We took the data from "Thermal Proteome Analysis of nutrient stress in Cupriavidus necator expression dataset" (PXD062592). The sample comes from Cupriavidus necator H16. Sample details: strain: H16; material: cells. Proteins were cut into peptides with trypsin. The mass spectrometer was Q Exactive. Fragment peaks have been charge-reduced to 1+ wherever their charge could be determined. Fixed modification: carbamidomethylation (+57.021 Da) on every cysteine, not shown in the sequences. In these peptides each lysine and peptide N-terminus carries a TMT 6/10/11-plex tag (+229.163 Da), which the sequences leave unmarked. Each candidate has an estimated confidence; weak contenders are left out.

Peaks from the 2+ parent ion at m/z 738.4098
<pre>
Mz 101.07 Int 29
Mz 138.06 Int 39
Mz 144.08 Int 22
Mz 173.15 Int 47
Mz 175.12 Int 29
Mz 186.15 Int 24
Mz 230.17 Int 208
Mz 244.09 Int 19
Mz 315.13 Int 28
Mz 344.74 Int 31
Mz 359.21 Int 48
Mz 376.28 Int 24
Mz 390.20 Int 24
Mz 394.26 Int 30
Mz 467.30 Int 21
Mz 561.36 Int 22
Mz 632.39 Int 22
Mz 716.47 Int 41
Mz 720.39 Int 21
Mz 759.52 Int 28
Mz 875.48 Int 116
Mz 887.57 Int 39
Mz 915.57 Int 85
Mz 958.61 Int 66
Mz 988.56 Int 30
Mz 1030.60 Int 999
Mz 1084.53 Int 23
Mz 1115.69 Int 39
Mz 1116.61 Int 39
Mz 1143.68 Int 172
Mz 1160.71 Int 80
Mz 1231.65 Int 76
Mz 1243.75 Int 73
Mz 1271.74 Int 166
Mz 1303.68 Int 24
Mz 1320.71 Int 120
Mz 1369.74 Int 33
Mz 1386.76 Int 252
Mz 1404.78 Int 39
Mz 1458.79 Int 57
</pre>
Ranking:
- EKAQDLQDA (confidence 99%)
Modified residues: only the fixed ones | Molecular formula: C57[13C]8H108N14[15N]2O22 | Error: +1.2 ppm | Share of listed intensity explained: 69% | Neutral mass: 1474.805 Da | Peptide ends: one end was not made by the enzyme
Peak labels: {"immonium Q": 101.07, "whole tag": 230.17, "int(QD)": 244.09, "y3-H2O": 315.13, "b1": 359.21, "b2": 716.47, "a3": 759.52, "a4": 887.57, "b4": 915.57, "b5": 1030.60, "a6": 1115.69, "b6": 1143.68, "a7": 1243.75, "b7": 1271.74, "b8-NH3": 1369.74, "b8": 1386.76}